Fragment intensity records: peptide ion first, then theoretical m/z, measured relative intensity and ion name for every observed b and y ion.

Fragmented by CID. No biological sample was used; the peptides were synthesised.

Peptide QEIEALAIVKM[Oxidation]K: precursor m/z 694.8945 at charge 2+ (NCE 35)
258.108 / 20 b2+
294.148 / 45 y2+
353.220 / 10 y6++
371.193 / 26 b3+
409.762 / 2 y7++
422.243 / 60 y3+
445.281 / 27 y8++
500.235 / 21 b4+
509.802 / 19 y9++
521.312 / 93 y4+
548.324 / 18 b10++
566.344 / 68 y10++
571.272 / 23 b5+
621.842 / 42 b11++
630.865 / 31 y11++
634.396 / 77 y5+
684.356 / 16 b6+
705.433 / 100 y6+
755.393 / 24 b7+
818.517 / 63 y7+
868.477 / 33 b8+
889.554 / 70 y8+
967.546 / 31 b9+
1018.597 / 73 y9+
1095.641 / 8 b10+
1131.681 / 62 y10+
1242.676 / 23 b11+
1260.723 / 15 y11+

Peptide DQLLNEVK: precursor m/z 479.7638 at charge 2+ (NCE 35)
147.113 / 4 y1+
244.093 / 55 b2+
245.137 / 4 y4++
246.181 / 7 y2+
301.679 / 1 y5++
357.177 / 30 b3+
358.221 / 4 y6++
375.224 / 4 y3+
422.250 / 3 y7++
470.261 / 20 b4+
489.267 / 30 y4+
584.304 / 3 b5+
602.351 / 58 y5+
713.346 / 6 b6+
715.435 / 100 y6+
812.415 / 9 b7+

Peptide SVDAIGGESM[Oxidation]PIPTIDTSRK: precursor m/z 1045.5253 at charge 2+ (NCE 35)
302.135 / 1 b3+
303.214 / 1 y2+
373.172 / 3 b4+
390.246 / 1 y3+
486.256 / 2 b5+
491.294 / 21 y4+
543.277 / 2 b6+
564.325 / 1 y10++
600.299 / 1 b7+
606.321 / 17 y5+
637.842 / 1 y11++
681.358 / 1 y12++
719.405 / 5 y6+
729.341 / 5 b8+
745.880 / 1 y13++
774.390 / 4 y14++
802.901 / 14 y15++
816.373 / 3 b9+
820.452 / 3 y7+
859.443 / 7 y16++
917.505 / 100 y8+
952.475 / 10 y18++
963.409 / 7 b10+
972.473 / 1 b19++
1002.009 / 1 y19++
1030.589 / 3 y9+
1060.462 / 1 b11+
1127.642 / 44 y10+
1173.546 / 10 b12+
1270.598 / 1 b13+
1274.677 / 6 y11+
1361.709 / 13 y12+
1371.646 / 1 b14+
1484.730 / 6 b15+
1490.752 / 2 y13+
1547.773 / 4 y14+
1599.757 / 5 b16+
1604.795 / 12 y15+
1700.805 / 1 b17+
1717.879 / 1 y16+
1787.837 / 1 b18+
1788.916 / 1 y17+
1903.943 / 1 y18+

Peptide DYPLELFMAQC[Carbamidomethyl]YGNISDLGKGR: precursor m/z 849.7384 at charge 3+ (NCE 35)
279.098 / 3 b2+
323.188 / 1 y6++
360.235 / 1 y3+
366.704 / 1 y7++
376.150 / 2 b3+
417.257 / 3 y4+
423.246 / 1 y8++
480.267 / 2 y9++
489.234 / 3 b4+
530.341 / 4 y5+
590.309 / 6 y11++
618.277 / 6 b5+
645.368 / 3 y6+
670.325 / 12 y12++
731.361 / 14 b6+
732.400 / 8 y7+
734.354 / 17 y13++
769.873 / 19 y14++
835.393 / 31 y15++
878.429 / 6 b7+
908.927 / 49 y16++
959.527 / 4 y9+
965.469 / 36 y17++
1009.470 / 9 b8+
1016.548 / 3 y10+
1029.990 / 18 y18++
1080.507 / 7 b9+
1086.532 / 17 y19++
1135.059 / 100 y20++
1158.537 / 2 b20++
1179.612 / 1 y11+
1187.048 / 3 b21++
1208.566 / 2 b10+
1216.590 / 2 y21++
1339.642 / 1 y12+
1368.596 / 1 b11+
1467.701 / 1 y13+
1531.660 / 1 b12+
1588.681 / 1 b13+
1816.847 / 1 y16+

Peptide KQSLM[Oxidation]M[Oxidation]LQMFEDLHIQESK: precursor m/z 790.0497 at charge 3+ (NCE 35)
229.142 / 1 b4++
234.145 / 17 y2+
246.127 / 2 y4++
257.161 / 2 b2+
302.660 / 6 b5++
302.669 / 6 y5++
344.193 / 2 b3+
363.187 / 9 y3+
371.198 / 15 y6++
376.177 / 5 b6++
427.740 / 12 y7++
457.277 / 7 b4+
485.254 / 15 y8++
491.246 / 20 y4+
496.749 / 8 b8++
562.269 / 19 b9++
604.312 / 37 b5+
604.330 / 37 y5+
623.309 / 26 y10++
688.829 / 20 y11++
700.325 / 5 b11++
741.389 / 100 y6+
751.348 / 9 b6+
752.859 / 30 y12++
757.838 / 33 b12++
809.401 / 11 y13++
814.380 / 7 b13++
854.473 / 18 y7+
864.432 / 15 b7+
882.910 / 36 b14++
882.918 / 36 y14++
939.452 / 26 b15++
969.500 / 22 y8+
992.490 / 19 b8+
1012.978 / 13 y16++
1056.494 / 41 y17++
1098.543 / 30 y9+
1120.523 / 33 y18++
1123.531 / 15 b9+
1245.611 / 18 y10+
1376.651 / 15 y11+
1399.642 / 4 b11+
1504.710 / 1 y12+
1514.669 / 7 b12+
1617.794 / 1 y13+
1627.753 / 5 b13+
1764.812 / 1 b14+
1764.829 / 1 y14+

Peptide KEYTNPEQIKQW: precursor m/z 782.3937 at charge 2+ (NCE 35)
258.145 / 2 b2+
333.156 / 12 y2+
367.179 / 1 b6++
416.222 / 1 y6++
421.208 / 4 b3+
431.701 / 1 b7++
461.251 / 22 y3+
464.748 / 1 y7++
495.730 / 1 b8++
521.769 / 1 y8++
522.256 / 4 b4+
552.272 / 1 b9++
572.293 / 1 y9++
574.335 / 12 y4+
616.320 / 3 b10++
636.299 / 14 b5+
653.825 / 3 y10++
680.349 / 100 b11++
702.393 / 6 y5+
718.346 / 3 y11++
733.352 / 3 b6+
831.436 / 2 y6+
862.394 / 12 b7+
928.489 / 45 y7+
990.453 / 14 b8+
1042.532 / 10 y8+
1103.537 / 53 b9+
1143.579 / 6 y9+
1231.632 / 63 b10+
1306.643 / 9 y10+
1359.690 / 1 b11+
1435.685 / 8 y11+